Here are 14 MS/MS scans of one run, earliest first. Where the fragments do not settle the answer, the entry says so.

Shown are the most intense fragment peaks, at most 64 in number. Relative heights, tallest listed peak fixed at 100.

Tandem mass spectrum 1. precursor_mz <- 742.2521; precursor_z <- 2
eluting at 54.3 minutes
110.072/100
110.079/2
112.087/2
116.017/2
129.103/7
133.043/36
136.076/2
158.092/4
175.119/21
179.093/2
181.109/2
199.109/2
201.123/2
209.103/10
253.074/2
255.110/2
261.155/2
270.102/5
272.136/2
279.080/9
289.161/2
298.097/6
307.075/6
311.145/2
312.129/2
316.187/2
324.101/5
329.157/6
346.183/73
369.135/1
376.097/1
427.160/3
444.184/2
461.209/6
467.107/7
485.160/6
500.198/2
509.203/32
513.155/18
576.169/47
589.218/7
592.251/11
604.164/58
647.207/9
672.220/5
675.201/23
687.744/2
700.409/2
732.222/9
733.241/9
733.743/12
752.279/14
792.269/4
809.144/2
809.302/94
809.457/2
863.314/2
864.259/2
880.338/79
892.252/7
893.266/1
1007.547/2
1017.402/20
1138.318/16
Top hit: C(pyrocam)YC(cam)HAGC(cam)MDGNR, probability 75%
Measured neutral mass: 1482.490 Da
Identified fragments: 110.072 -> imm(H) | 112.087 -> imm(R-NH3) | 116.017 -> a1 | 133.043 -> imm(C(cam)) | 136.076 -> imm(Y) | 158.092 -> y1-NH3 | 175.119 -> y1 | 181.109 -> internal HA-CO | 209.103 -> internal HA | 270.102 -> internal C(cam)H-CO | 272.136 -> y2-NH3 | 279.080 -> a2 | 289.161 -> y2 | 298.097 -> internal C(cam)H | 307.075 -> b2 | 324.101 -> internal YC(cam) | 329.157 -> y3-NH3 | 346.183 -> y3 | 369.135 -> internal C(cam)HA | 444.184 -> y4-NH3 | 461.209 -> y4 | 467.107 -> b3 | 500.198 -> y9-H2O(2+) | 509.203 -> y9(2+) | 576.169 -> a4 | 589.218 -> y10(2+) | 592.251 -> y5 | 604.164 -> b4 | 647.207 -> a5 | 675.201 -> b5 | 732.222 -> b6 | 733.241 -> p-H2O(2+) | 733.743 -> p-NH3(2+) | 752.279 -> y6 | 792.269 -> y7-NH3 | 809.302 -> y7 | 863.314 -> y8-NH3 | 864.259 -> a7 | 880.338 -> y8 | 892.252 -> b7 | 1017.402 -> y9 | 1138.318 -> b9

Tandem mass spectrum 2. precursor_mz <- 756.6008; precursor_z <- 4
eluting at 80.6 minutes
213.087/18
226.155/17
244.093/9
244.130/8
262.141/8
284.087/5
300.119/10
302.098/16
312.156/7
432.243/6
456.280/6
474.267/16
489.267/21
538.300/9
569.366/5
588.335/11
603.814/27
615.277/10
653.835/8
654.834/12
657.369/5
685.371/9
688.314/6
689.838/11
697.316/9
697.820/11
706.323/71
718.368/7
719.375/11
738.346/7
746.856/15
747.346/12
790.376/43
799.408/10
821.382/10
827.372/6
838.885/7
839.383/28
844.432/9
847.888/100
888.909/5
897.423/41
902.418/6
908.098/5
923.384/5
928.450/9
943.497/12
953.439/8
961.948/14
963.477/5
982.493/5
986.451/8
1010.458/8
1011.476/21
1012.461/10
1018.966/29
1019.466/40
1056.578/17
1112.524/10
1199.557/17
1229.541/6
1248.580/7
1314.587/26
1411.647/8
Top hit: DGEPKPNTFNEVDSNGDNRLSFDEVAR picked at isotope +1, probability 99%
Chemical formula: C126H192N38O49
Calculated mass: 3021.3700 Da
Organism: Nematostella vectensis
Measured neutral mass: 3022.374 Da (M+1 peak)
Order not fixed by the main ion series: D1-E3, P4-K5, P6-N7, G16-D17, N18-D23, E24-R27
Identified fragments: 226.155 -> internal PK | 244.093 -> internal NE | 284.087 -> b3-H2O | 302.098 -> b3 | 474.267 -> y4 | 538.300 -> internal PKPNT | 603.814 -> y10(2+) | 615.277 -> b11(2+) | 685.371 -> internal PKPNTF | 689.838 -> y12(2+) | 738.346 -> b7 | 746.856 -> y13(2+) | 790.376 -> y14(2+) | 821.382 -> b8-H2O | 838.885 -> y15-H2O(2+) | 839.383 -> b8 | 847.888 -> y15(2+) | 888.909 -> y16-NH3(2+) | 897.423 -> y16(2+) | 953.439 -> y17-NH3(2+) | 961.948 -> y17(2+) | 986.451 -> b9 | 1010.458 -> y18-NH3(2+) | 1018.966 -> y18(2+) | 1019.466 -> y18(2+) iso1 | 1229.541 -> b11 | 1248.580 -> y22(2+)

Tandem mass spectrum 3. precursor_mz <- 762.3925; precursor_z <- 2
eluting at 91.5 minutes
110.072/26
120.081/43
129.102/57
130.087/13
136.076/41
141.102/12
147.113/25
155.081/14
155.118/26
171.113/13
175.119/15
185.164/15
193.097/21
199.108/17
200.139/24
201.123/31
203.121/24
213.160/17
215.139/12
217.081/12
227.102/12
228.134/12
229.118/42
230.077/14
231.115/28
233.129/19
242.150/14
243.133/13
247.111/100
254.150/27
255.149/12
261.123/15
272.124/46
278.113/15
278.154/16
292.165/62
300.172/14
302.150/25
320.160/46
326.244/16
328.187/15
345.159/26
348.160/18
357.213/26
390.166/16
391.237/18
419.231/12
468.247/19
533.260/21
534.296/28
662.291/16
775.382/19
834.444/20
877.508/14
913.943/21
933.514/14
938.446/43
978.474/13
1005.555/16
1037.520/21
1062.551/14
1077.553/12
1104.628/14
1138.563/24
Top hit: VGDLTVYIEGEEAK picked at isotope +1, probability 90%
Chemical formula: C67H107N15O25
Calculated mass: 1521.7563 Da
Organism: Nematostella vectensis
Measured neutral mass: 1522.770 Da (M+1 peak)
Order not fixed by the main ion series: V1-D3, G10-A13
Identified fragments: 129.102 -> a2 | 130.087 -> y1-NH3 | 136.076 -> imm(Y) | 147.113 -> y1 | 200.139 -> y2-H2O | 201.123 -> y2-NH3 | 272.124 -> b3 | 468.247 -> b5-H2O | 533.260 -> y5 | 662.291 -> y6 | 775.382 -> y7 | 938.446 -> y8 | 1037.520 -> y9 | 1138.563 -> y10

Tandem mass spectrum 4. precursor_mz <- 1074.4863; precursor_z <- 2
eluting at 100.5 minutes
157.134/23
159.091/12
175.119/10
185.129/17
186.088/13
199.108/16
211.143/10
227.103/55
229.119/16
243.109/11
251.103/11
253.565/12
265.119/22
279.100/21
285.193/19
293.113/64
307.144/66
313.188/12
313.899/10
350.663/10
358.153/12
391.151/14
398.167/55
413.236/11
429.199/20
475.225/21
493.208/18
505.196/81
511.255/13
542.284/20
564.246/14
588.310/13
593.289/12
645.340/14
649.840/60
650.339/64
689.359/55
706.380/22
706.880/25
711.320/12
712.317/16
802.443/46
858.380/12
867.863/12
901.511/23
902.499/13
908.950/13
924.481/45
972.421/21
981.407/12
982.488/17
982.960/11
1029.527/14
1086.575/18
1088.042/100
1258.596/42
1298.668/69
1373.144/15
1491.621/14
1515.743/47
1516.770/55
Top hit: AILDEIC(cam)DKDGGFFAGEC(cam)K picked at isotope +3, probability 90%
Chemical formula: C92H141N23O32S2
Calculated mass: 2143.9554 Da
Organism: Nematostella vectensis
Measured neutral mass: 2146.958 Da (M+3 peak)
Order not fixed by the main ion series: A1-I2, L3-D4, I6-D10, G16-E17, C18-K19
Identified fragments: 157.134 -> a2 | 185.129 -> b2 | 307.144 -> y2 | 413.236 -> b4 | 493.208 -> y4 | 542.284 -> b5 | 564.246 -> y5 | 711.320 -> y6 | 712.317 -> y6 iso1 | 858.380 -> y7 | 972.421 -> y9

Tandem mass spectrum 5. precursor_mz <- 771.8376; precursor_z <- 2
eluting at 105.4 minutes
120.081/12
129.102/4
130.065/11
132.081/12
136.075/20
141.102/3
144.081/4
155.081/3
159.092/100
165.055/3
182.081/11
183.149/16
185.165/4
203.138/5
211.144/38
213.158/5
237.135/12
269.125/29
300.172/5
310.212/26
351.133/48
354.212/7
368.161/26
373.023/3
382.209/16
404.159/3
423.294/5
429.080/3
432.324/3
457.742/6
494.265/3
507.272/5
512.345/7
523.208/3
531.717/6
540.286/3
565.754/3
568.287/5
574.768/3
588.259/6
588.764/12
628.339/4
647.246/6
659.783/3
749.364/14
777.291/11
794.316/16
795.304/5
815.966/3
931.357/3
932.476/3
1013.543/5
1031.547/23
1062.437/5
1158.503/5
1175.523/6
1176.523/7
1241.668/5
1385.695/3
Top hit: C(cam)DKNEFPGNLWY, probability 99%
Chemical formula: C70H95N17O21S
Calculated mass: 1541.6609 Da
Measured neutral mass: 1541.661 Da
Order not fixed by the main ion series: C1-K3, N4-E5, P7-N9
Identified fragments: 120.081 -> imm(F) | 136.075 -> imm(Y) | 155.081 -> internal PG | 159.092 -> imm(W) | 182.081 -> y1 | 269.125 -> internal PGN | 300.172 -> internal LW | 368.161 -> y2 | 382.209 -> internal PGNL | 404.159 -> b3 | 523.208 -> b9-NH3(2+) | 531.717 -> b9(2+) | 568.287 -> internal PGNLW | 588.259 -> b10(2+) | 647.246 -> b5 | 749.364 -> y6 | 777.291 -> b6-NH3 | 794.316 -> b6 | 931.357 -> b8-NH3 | 1062.437 -> b9 | 1158.503 -> b10-NH3 | 1175.523 -> b10 | 1176.523 -> b10 iso1

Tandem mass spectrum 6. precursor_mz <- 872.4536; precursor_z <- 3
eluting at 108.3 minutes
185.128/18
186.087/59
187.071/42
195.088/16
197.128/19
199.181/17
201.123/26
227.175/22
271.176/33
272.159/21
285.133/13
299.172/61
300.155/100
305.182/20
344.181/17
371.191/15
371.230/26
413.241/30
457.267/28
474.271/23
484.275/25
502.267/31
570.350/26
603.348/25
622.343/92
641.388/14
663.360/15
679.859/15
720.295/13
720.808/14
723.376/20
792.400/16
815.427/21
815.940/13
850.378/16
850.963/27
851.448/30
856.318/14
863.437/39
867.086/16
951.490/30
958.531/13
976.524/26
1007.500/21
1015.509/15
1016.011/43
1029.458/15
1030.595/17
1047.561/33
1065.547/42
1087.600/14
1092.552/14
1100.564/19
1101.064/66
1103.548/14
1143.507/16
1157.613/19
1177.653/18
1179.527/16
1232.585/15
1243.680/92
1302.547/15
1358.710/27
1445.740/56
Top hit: DALLAVEN(deam)DDTQKLQQQVANLSAK picked at isotope +2, probability 50% or DALLAVENDDTQKLQ(deam)QQVANLSAK picked at isotope +2, probability 20% or DALLAVENDDTQ(deam)KLQQQVANLSAK picked at isotope +2, probability 15%
Organism: Nematostella vectensis
Measured neutral mass: 2614.339 Da (M+2 peak)
Identified fragments (top candidate): 187.071 -> b2 | 201.123 -> y2-NH3 | 272.159 -> a3 | 299.172 -> internal QVA | 300.155 -> b3 | 305.182 -> y3 | 413.241 -> b4 | 484.275 -> b5 | 603.348 -> y6 | 951.490 -> y17(2+) | 958.531 -> y9 | 1007.500 -> y18-NH3(2+) | 1016.011 -> y18(2+) | 1065.547 -> y19(2+) | 1092.552 -> y20-NH3(2+) | 1101.064 -> y20(2+) | 1157.613 -> y21(2+)

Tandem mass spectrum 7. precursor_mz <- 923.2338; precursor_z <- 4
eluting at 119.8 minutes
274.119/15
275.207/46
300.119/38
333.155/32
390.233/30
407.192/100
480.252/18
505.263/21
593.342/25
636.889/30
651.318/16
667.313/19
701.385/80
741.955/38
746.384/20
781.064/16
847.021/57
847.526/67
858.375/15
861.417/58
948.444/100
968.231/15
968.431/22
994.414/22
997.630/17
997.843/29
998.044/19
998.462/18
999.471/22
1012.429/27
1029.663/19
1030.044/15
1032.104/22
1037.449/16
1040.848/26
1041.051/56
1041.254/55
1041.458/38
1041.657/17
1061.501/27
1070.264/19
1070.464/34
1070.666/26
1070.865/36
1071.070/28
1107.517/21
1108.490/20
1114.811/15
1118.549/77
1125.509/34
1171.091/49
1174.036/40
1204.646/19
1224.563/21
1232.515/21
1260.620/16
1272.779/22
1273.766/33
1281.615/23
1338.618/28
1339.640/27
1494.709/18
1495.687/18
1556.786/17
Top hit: LSAHAIIDKLPLPLPIPSDAC(cam)QGYGLSC(cam)PVDSGVK picked at isotope +1, probability 90%
Chemical formula: C164H266N42O50S2
Calculated mass: 3687.9004 Da
Organism: Nematostella vectensis
Measured neutral mass: 3688.906 Da (M+1 peak)
Order not fixed by the main ion series: L1-A5, I7-L12, P13-L14, P15-I16, P17-A20, C21-Q22, G25-L26, P29-V30, S32-K35
Identified fragments: 300.119 -> internal PSD | 390.233 -> y4 | 480.252 -> b5 | 505.263 -> y5 | 593.342 -> b6 | 636.889 -> b12(2+) | 701.385 -> y7 | 741.955 -> b14(2+) | 847.021 -> b16(2+) | 847.526 -> b16(2+) iso1 | 861.417 -> y8 | 948.444 -> y9 | 1032.104 -> b20(2+) | 1118.549 -> y11 | 1204.646 -> b23(2+) | 1272.779 -> b12 | 1281.615 -> y12 | 1338.618 -> y13

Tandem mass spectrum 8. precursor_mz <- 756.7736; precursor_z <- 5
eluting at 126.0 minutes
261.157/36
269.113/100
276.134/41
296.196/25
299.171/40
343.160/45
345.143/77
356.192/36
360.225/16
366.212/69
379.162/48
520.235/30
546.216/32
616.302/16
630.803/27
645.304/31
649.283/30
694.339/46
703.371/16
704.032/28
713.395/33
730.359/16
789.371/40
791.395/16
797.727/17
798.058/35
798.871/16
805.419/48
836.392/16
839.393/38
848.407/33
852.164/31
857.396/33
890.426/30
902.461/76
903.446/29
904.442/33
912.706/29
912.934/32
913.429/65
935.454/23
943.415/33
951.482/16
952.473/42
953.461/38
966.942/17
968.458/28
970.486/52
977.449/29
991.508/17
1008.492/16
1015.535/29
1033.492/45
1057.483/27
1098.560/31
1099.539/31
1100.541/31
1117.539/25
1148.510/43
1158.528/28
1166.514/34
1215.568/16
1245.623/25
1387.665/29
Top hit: MDKDEVRDWIVPADFDHVGAEVTHLINEADVNK picked at isotope +2, probability 90%
Chemical formula: C165H253N45O55S
Calculated mass: 3776.8104 Da
Organism: Nematostella vectensis
Measured neutral mass: 3778.832 Da (M+2 peak)
Order not fixed by the main ion series: M1-I10, P12-D16, H17-V18, G19-H24, N27-D30, N32-K33
Identified fragments: 261.157 -> y2 | 360.225 -> y3 | 694.339 -> b11(2+) | 789.371 -> y7 | 797.727 -> y22(3+) | 798.058 -> y22(3+) iso1 | 805.419 -> y15(2+) | 857.396 -> b7-NH3 | 902.461 -> y8 | 966.942 -> b16(2+) | 1015.535 -> y9 | 1245.623 -> y23(2+) | 1387.665 -> b11

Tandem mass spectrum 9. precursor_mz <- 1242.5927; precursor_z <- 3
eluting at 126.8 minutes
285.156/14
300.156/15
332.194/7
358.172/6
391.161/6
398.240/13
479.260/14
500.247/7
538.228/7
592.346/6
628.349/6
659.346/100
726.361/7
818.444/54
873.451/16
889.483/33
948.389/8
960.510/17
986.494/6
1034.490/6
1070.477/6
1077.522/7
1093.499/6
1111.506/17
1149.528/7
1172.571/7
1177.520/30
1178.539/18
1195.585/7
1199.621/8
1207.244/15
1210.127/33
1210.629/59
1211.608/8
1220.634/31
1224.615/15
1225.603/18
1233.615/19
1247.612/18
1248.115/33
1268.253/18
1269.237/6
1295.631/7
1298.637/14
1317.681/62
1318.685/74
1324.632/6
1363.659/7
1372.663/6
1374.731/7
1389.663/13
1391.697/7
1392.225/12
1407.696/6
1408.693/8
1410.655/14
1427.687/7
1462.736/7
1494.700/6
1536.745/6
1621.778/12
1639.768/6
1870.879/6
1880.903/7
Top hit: IADFGFSNEFTPGNKLDTFC(cam)GSPPYAAPELFQGK picked at isotope +3, probability 85%
Chemical formula: C171H244N40O52S
Calculated mass: 3721.7399 Da
Organism: Nematostella vectensis
Measured neutral mass: 3724.756 Da (M+3 peak)
Order not fixed by the main ion series: I1-D3, F4-F6, S7-T11, P12-F19, C20-S22, P24-Y25, P28-E29, Q32-K34
Identified fragments: 300.156 -> b3 | 332.194 -> y3 | 391.161 -> internal NEF | 479.260 -> y4 | 592.346 -> y5 | 659.346 -> y12(2+) | 818.444 -> y7 | 889.483 -> y8 | 960.510 -> y9 | 1220.634 -> y11 | 1247.612 -> y23(2+) | 1248.115 -> y23(2+) iso1 | 1317.681 -> y12 | 1318.685 -> y12 iso1 | 1427.687 -> y26-NH3(2+) | 1536.745 -> y28(2+) | 1621.778 -> y15

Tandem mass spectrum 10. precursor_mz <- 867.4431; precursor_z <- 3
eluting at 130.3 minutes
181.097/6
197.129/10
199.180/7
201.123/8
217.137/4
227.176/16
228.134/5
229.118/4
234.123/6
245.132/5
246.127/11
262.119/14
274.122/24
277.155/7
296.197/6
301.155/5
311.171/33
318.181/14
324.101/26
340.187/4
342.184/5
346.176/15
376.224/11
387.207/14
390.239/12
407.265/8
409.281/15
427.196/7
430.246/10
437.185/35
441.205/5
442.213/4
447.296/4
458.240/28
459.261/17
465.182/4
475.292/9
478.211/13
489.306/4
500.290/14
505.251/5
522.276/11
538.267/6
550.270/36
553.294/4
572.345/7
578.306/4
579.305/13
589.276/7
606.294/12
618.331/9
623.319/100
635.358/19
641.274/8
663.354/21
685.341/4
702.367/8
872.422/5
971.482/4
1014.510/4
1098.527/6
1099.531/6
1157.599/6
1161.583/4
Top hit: FNFLLEKTEIFAHFM(ox)NPSGGRK picked at isotope +1, probability 30%
Measured neutral mass: 2599.307 Da (M+1 peak)
Identified fragments: 234.123 -> a2 | 262.119 -> b2 | 505.251 -> y9(2+) | 522.276 -> b4 | 618.331 -> b10(2+) | 635.358 -> b5

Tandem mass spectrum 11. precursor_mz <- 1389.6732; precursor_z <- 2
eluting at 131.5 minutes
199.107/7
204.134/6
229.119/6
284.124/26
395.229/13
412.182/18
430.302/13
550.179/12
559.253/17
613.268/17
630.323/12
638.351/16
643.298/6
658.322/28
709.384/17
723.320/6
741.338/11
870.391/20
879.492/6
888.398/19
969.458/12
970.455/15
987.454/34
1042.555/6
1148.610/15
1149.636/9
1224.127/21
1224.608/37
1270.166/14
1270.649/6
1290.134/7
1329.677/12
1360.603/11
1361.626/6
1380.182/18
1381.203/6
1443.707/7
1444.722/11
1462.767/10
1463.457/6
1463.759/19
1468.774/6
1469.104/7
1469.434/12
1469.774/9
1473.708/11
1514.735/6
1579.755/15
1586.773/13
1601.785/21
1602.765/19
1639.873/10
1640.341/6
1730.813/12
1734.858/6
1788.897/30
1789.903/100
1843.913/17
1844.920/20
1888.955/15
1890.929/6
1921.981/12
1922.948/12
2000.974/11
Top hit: TPMPADQFVPIWEDC(cam)KEMGLLLGK picked at isotope +3, probability 85%
Chemical formula: C125H195N29O36S3
Calculated mass: 2774.3482 Da
Organism: Nematostella vectensis
Measured neutral mass: 2777.332 Da (M+3 peak)
Order not fixed by the main ion series: T1-P2, M3-D6, P10-D14, C15-L20, G23-K24
Identified fragments: 199.107 -> b2 | 204.134 -> y2 | 284.124 -> internal PAD | 412.182 -> internal PADQ | 430.302 -> y4 | 559.253 -> internal PADQF | 613.268 -> b6 | 658.322 -> internal PADQFV | 723.320 -> b7-H2O | 741.338 -> b7 | 870.391 -> b8-H2O | 888.398 -> b8 | 969.458 -> b9-H2O | 970.455 -> b9-H2O iso1 | 987.454 -> b9 | 1148.610 -> y10 | 1788.897 -> y15 | 1789.903 -> y15 iso1

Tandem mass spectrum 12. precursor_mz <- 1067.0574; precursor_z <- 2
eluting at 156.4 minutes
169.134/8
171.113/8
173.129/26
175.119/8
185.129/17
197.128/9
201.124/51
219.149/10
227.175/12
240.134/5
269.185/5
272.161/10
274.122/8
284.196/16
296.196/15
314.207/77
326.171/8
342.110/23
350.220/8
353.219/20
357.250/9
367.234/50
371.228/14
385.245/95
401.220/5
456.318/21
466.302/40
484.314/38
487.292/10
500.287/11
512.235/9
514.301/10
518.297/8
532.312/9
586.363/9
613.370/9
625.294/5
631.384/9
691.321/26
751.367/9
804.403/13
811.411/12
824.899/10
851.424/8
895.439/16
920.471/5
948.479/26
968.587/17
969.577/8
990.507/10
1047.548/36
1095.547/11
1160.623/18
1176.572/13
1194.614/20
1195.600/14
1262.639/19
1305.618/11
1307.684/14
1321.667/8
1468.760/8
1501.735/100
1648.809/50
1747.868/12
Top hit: SLLAVFPVEADSVLHVLC(cam)Y picked at isotope +1, probability 99%
Chemical formula: C99H154N22O28S
Calculated mass: 2131.1024 Da
Organism: Nematostella vectensis
Measured neutral mass: 2132.100 Da (M+1 peak)
Order not fixed by the main ion series: S1-L2, P7-V8, A10-D11, S12-V13, H15-L17, C18-Y19
Identified fragments: 169.134 -> internal PV-CO | 171.113 -> internal AV | 173.129 -> a2 | 185.129 -> internal LA | 197.128 -> internal PV | 201.124 -> b2 | 227.175 -> internal LL | 274.122 -> internal LC(cam) | 284.196 -> internal LAV | 296.196 -> b3-H2O | 314.207 -> b3 | 326.171 -> internal PVE | 342.110 -> y2 | 350.220 -> internal VLH | 357.250 -> a4 | 367.234 -> b4-H2O | 385.245 -> b4 | 456.318 -> a5 | 466.302 -> b5-H2O | 484.314 -> b5 | 512.235 -> internal PVEAD | 613.370 -> b6-H2O | 631.384 -> b6 | 691.321 -> y5 | 751.367 -> y13(2+) | 804.403 -> y6 | 824.899 -> y14(2+) | 990.507 -> y8 | 1176.572 -> y10 | 1305.618 -> y11 | 1501.735 -> y13 | 1648.809 -> y14 | 1747.868 -> y15

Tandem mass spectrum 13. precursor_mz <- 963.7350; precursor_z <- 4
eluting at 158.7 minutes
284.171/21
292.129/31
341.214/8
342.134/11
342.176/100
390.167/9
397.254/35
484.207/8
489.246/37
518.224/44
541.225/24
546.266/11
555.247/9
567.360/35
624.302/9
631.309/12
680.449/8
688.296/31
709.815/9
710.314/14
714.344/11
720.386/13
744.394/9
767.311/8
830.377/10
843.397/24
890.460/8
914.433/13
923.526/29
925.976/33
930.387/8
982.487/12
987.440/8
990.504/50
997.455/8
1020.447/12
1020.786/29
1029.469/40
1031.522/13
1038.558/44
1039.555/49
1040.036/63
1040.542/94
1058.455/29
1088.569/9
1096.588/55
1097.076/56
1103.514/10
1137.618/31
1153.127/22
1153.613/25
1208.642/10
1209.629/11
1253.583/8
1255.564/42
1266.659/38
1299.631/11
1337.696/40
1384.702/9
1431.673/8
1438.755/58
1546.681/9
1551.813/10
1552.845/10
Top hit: NQVFGPAEADPEYQLIVEANNLTAEVDNEIGIIHK picked at isotope +1, probability 98%
Chemical formula: C170H264N44O58
Calculated mass: 3849.9061 Da
Organism: Nematostella vectensis
Measured neutral mass: 3850.911 Da (M+1 peak)
Order not fixed by the main ion series: N1-V3, P6-A7, P11-E12, Y13-Q14, N28-E29, G31-I32, H34-K35
Identified fragments: 284.171 -> y2 | 292.129 -> internal YQ | 342.176 -> b3 | 390.167 -> internal PEY | 397.254 -> y3 | 489.246 -> b4 | 518.224 -> internal PEYQ | 546.266 -> b5 | 567.360 -> y5 | 631.309 -> internal PEYQL | 680.449 -> y6 | 714.344 -> b7 | 744.394 -> internal PEYQLI | 843.397 -> b8 | 890.460 -> y16(2+) | 914.433 -> b9 | 923.526 -> y8 | 925.976 -> y17(2+) | 990.504 -> y18(2+) | 1029.469 -> b10 | 1031.522 -> y19-NH3(2+) | 1038.558 -> y9 | 1039.555 -> y9 iso1 | 1040.036 -> y19(2+) | 1040.542 -> y19(2+) iso1 | 1096.588 -> y20(2+) | 1137.618 -> y10 | 1153.127 -> y21(2+) | 1208.642 -> y22-NH3(2+) | 1255.564 -> b12 | 1266.659 -> y11 | 1337.696 -> y12 | 1438.755 -> y13 | 1546.681 -> b14 | 1551.813 -> y14

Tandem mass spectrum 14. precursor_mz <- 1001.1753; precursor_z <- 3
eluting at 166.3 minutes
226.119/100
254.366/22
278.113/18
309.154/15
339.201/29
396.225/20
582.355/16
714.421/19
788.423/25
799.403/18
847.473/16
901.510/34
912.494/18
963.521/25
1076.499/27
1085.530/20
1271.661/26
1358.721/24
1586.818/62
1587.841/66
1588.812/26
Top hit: YNPQTLMEVPQIPMSEAGLILDNWLK picked at isotope +1, probability 45% or YNPQTLMEVPQ(deam)IPMSEAGLILDNWLK, probability 10%
Measured neutral mass: 3000.504 Da (M+1 peak)
Identified fragments (top candidate): 278.113 -> b2 | 339.201 -> internal PQI | 788.423 -> y6 | 901.510 -> y7 | 1076.499 -> b9 | 1358.721 -> y12 | 1586.818 -> y14

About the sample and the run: The biological material was derived from Nematostella vectensis. Peptides were generated by digestion with trypsin. The instrument in this experiment was Q Exactive; ions were fragmented by HCD.